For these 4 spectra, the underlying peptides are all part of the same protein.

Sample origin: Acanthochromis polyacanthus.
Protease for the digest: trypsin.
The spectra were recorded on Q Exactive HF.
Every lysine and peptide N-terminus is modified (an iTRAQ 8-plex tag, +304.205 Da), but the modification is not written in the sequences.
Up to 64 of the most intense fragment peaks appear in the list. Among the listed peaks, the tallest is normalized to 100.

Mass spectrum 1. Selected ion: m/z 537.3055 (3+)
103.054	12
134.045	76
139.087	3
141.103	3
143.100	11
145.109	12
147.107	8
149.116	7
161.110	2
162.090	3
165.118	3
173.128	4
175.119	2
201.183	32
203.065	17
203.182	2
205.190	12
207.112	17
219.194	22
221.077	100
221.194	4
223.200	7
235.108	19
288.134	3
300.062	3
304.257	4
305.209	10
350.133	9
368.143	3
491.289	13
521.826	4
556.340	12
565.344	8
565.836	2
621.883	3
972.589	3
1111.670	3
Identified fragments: y1+ = 134.05, y2+ = 221.08, y3+ = 368.14, b4++ = 521.83, b5++ = 565.34, b6++ = 621.88, y2-H2O+ = 203.07, y3-H2O+ = 350.13, b5-H2O+ = 1111.67, b5-H2O++ = 556.34, int SF-CO = 207.11, int SF = 235.11, tag ion = 305.21
Peptide candidates:
1. KSFASLFSD 99%

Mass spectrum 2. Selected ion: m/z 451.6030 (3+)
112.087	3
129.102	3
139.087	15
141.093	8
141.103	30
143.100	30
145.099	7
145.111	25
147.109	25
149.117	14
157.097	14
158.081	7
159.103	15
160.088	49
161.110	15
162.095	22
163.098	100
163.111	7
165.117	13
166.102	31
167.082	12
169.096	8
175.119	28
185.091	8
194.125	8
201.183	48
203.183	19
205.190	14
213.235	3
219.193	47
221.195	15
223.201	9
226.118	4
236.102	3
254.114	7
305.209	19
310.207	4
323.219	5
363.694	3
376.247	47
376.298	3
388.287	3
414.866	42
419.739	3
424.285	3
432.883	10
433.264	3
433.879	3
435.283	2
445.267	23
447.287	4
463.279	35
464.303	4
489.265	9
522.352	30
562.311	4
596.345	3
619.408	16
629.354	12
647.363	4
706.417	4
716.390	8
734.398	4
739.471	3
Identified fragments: y2+ = 522.35, y3+ = 619.41, y3++ = 310.21, b1+ = 376.25, b2+ = 463.28, b4+ = 647.36, b5+ = 734.40, b2-H2O+ = 445.27, b4-H2O+ = 629.35, b5-H2O+ = 716.39, a2+ = 435.28, tag ion = 305.21
Peptide candidates:
1. ASPSSPAK 98%

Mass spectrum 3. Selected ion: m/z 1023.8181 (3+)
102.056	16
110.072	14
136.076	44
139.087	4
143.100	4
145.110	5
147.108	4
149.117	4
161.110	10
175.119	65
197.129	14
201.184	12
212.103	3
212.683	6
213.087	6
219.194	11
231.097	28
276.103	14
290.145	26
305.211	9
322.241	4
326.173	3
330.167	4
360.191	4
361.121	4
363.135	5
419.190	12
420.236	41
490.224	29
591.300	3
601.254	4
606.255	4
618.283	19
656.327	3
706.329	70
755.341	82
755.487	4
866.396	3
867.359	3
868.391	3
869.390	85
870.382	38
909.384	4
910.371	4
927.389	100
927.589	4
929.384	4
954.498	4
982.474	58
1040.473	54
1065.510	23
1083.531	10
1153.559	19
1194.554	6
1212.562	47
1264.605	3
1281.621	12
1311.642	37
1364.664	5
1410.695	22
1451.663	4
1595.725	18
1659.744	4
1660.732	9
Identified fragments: y1+ = 175.12, y2+ = 290.15, y3+ = 419.19, y4+ = 490.22, y5+ = 618.28, y6+ = 755.34, y8+ = 927.39, y9+ = 1040.47, y10+ = 1153.56, y11+ = 1281.62, y15+ = 1659.74, b1+ = 420.24, b3+ = 591.30, b4+ = 706.33, b5+ = 869.39, b6+ = 982.47, b7+ = 1083.53, b8+ = 1212.56, b9+ = 1311.64, b10+ = 1410.70, y5-NH3+ = 601.25, y8-H2O+ = 909.38, y8-NH3+ = 910.37, y11-NH3+ = 1264.61, b7-H2O+ = 1065.51, b8-H2O+ = 1194.55, int TE-H2O = 213.09, int TE = 231.10, int M(ox)Q = 276.10, int TEV = 330.17, int SM(ox)Q = 363.14, imm E = 102.06, imm H = 110.07, imm Y = 136.08, tag ion = 305.21
Peptide candidates:
1. DGNDYITEVVGSSM(ox)QLIGDHQAEDR 99%

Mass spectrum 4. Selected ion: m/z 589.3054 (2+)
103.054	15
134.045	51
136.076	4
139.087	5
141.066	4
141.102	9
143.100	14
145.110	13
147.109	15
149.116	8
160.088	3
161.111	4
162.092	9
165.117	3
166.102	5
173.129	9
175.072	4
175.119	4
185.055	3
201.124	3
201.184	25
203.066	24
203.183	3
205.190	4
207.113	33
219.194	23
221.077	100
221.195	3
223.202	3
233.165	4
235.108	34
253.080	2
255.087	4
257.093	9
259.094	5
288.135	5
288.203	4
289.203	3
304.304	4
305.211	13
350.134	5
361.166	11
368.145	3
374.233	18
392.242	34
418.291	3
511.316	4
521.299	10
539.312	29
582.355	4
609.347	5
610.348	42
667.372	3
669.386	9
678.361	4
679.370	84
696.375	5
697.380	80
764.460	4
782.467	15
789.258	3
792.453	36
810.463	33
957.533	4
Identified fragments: y1+ = 134.05, y2+ = 221.08, y3+ = 368.15, b1+ = 392.24, b2+ = 539.31, b3+ = 610.35, b4+ = 697.38, b5+ = 810.46, b6+ = 957.53, y2-H2O+ = 203.07, y3-H2O+ = 350.13, b2-H2O+ = 521.30, b4-H2O+ = 679.37, b5-H2O+ = 792.45, a2+ = 511.32, a3+ = 582.36, a4+ = 669.39, a5+ = 782.47, int SL-CO = 173.13, int SL = 201.12, int FS-CO = 207.11, int FS = 235.11, tag ion = 305.21
Peptide candidates:
1. SFASLFSD 99%

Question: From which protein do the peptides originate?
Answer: Synapsin-1 (A0A3Q1EXW1).

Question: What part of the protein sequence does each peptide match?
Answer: DGNDYITEVVGSSMQLIGDHQAEDR (399-423), ASPSSPAK (573-580), KSFASLFSD (801-809), SFASLFSD (802-809).

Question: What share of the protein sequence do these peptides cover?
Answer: They account for 42 of the protein's 809 residues (5%).